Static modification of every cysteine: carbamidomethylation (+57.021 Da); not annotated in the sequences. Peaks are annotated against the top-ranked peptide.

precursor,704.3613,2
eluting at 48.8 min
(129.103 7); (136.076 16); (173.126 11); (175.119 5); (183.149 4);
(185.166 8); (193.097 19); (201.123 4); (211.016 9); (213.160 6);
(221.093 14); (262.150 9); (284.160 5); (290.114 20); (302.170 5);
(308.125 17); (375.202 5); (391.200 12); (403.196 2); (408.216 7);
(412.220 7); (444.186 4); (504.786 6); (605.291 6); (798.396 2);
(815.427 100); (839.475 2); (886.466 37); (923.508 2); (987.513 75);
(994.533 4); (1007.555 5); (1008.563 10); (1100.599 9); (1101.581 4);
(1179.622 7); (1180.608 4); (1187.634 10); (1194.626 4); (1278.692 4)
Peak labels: y_1 +R at 175.119, y_2 +S at 262.150, y_5 +VDE at 605.291, y_7 +PI at 815.427, y_7(2+) at 408.216, y_8 +A at 886.466, y_9 +T at 987.513, y_10 +I at 1100.599, y_11 +S at 1187.634, b_2 +GY at 221.093, b_3 +S at 308.125, y_7-17 at 798.396, b_3-18 at 290.114, b_4-18 at 403.196, a_2 at 193.097, IV-28 internal at 185.166, SI internal at 201.123, IV internal at 213.160, SIT-18 internal at 284.160, SIT internal at 302.170, imm Y at 136.076
Assignment: GYSITAPIVDESR
How sure: 99%
Alternatives: none
Modifications: none; Protein: D-amino acid dehydrogenase (dadA, Q579E2); Position in protein: 275-287; Protein's organism: Brucella abortus; Neutral mass: 1406.708 Da; Order not shown by the fragments: G1-Y2, P7-I8, V9-E11

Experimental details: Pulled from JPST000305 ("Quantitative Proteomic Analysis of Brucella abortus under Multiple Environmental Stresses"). This one is from Brucella abortus. The sample: strain: 104-M; material: cells. Cleavage enzyme: trypsin. The instrument in this experiment was Q Exactive.